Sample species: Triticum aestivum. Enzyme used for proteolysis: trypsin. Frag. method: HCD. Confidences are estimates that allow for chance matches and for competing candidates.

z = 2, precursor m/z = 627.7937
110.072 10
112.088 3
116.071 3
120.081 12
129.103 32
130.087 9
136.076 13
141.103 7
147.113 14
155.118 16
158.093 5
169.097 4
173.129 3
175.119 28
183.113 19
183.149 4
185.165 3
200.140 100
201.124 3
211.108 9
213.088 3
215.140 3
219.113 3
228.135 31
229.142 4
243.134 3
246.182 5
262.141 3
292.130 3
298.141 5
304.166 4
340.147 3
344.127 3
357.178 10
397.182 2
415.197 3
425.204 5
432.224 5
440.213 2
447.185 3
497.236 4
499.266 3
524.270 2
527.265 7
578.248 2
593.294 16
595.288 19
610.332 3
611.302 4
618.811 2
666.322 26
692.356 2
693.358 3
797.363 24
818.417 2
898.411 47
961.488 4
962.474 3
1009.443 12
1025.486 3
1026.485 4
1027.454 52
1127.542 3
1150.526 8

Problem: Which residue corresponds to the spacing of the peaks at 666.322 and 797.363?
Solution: The spacing of 131.041 matches methionine (M), whose residue mass is 131.040.

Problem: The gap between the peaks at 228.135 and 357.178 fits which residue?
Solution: Spacing 129.043 -> glutamate (E), residue mass 129.043.

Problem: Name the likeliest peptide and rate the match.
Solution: NLETMAYQER - very high, 99%

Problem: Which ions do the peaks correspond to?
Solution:
- 175.12: y1
- 432.22: y3
- 595.29: y4
- 666.32: y5
- 797.36: y6
- 898.41: y7
- 1027.45: y8
- 228.14: b2
- 357.18: b3
- 158.09: y1-17
- 415.20: y3-17
- 1009.44: y8-18
- 211.11: b2-17
- 340.15: b3-17
- 440.21: b4-18
- 200.14: a2
- 215.14: internal-LE-28
- 243.13: internal-LE
- 292.13: internal-YQ
- 112.09: imm. R-17
- 136.08: imm. Y

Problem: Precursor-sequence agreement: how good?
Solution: Using the theoretical m/z of 627.7928, one obtains an error of +1.4 ppm.

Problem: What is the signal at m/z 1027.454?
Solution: m/z 1027.454 is identified as y8, representing the last 8 residues (ETMAYQER), charge 1+.

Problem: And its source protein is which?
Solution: FAD-binding FR-type domain-containing protein (A0A3B6ARN8), residues 204 to 213; the same sequence is also encoded elsewhere (other genes: 2).